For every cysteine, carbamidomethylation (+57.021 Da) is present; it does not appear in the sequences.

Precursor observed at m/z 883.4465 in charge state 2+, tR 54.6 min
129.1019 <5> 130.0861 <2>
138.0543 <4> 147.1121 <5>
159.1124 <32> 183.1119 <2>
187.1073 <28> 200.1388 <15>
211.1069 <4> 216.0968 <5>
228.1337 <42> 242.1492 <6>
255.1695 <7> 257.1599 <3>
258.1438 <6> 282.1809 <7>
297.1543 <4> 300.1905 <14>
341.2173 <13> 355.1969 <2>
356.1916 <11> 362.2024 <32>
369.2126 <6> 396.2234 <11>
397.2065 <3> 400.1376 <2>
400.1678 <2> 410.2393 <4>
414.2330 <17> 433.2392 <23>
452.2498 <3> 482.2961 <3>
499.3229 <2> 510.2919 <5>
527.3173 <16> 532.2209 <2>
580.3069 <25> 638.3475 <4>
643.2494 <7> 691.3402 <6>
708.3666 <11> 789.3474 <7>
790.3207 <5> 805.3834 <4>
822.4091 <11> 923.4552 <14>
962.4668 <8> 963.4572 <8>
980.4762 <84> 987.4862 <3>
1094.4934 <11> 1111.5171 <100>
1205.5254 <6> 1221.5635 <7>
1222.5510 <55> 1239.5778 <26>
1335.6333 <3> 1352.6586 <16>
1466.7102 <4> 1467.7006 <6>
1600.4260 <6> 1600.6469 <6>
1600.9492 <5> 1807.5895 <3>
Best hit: SVINLQMGTNQFASQK, probability 0.99
PTMs: none
Monoisotopic mass: 1764.8829 Da
Matched intensity: 88%
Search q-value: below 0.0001
Measured neutral mass: 1764.878 Da
Order not shown by the fragments: S1-V2, S14-Q15
Annotated peaks:
mz,ion
147.11,y1
362.20,y3
433.24,y4
580.31,y5
708.37,y6
822.41,y7
923.46,y8
980.48,y9
1111.52,y10
1239.58,y11
1352.66,y12
1466.71,y13
187.11,b2
300.19,b3
414.23,b4
527.32,b5
129.10,y1-18
130.09,y1-17
257.16,y2-18
258.14,y2-17
691.34,y6-17
805.38,y7-17
962.47,y9-18
963.46,y9-17
1094.49,y10-17
1221.56,y11-18
1222.55,y11-17
1335.63,y12-17
282.18,b3-18
396.22,b4-18
397.21,b4-17
510.29,b5-17
638.35,b6-17
159.11,a2
499.32,a5
200.14,internal-IN-28
216.10,internal-TN
228.13,internal-IN
242.15,internal-LQ
341.22,internal-INL
356.19,internal-NLQ

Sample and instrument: The sample was obtained from Schistosoma mansoni. Experimental condition: material: esophageal fragment of adult worm; time: adult, 45 days after mouse infection. Cleaved with trypsin. Mass spectrometer used: Q Exactive HF.